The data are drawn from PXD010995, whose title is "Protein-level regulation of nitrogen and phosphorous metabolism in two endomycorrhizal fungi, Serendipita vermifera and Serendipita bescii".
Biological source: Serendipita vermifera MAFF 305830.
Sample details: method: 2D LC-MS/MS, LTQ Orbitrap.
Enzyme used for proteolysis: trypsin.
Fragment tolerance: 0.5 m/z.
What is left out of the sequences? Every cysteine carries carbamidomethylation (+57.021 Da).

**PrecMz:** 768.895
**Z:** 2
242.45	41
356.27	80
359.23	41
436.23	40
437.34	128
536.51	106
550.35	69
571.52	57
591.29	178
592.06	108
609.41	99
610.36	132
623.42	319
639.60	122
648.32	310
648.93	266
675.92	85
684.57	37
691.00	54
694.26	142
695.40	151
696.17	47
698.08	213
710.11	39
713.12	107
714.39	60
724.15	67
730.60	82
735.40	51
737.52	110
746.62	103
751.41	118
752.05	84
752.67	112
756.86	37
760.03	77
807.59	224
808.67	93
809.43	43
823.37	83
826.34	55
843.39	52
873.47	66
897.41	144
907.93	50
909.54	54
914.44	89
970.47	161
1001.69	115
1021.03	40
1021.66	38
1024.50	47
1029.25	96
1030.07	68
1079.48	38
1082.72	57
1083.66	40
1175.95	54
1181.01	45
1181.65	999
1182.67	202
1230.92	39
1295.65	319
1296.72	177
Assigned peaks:
ion	m/z
y3 +FDR	437.34
y4 +V	536.51
y5 +S	623.42
y6 +A	694.26
y7 +L	807.59
y8 +Y	970.47
y10 +PN	1181.65
y10++	591.29
y11 +N	1295.65
y11++	648.32
y12++ +V	698.08
b3 +AAV	242.45
b4 +N	356.27
b7 +PNY	730.60
b8 +L	843.39
b9 +A	914.44
b10 +S	1001.69
y11-H2O++	639.60
b5-NH3	436.23
b6-NH3	550.35
b9-NH3	897.41
b11-H2O	1082.72
prec-H2O++	760.03
y7 isotope	808.67
y10 isotope	1182.67
y11 isotope	1296.72
ID: AAVNPNYLASVFDR
Confidence: high
Other candidates: none
PTMs: none | Elemental formula: C69H105N19O21 | Calculated monoisotopic mass: 1535.7732 Da | Bond coverage: 9 of 13 | Organism: Serendipita vermifera | Observed mass: 1535.775 Da | Order not fixed by the main ion series: P5-N6, F12-R14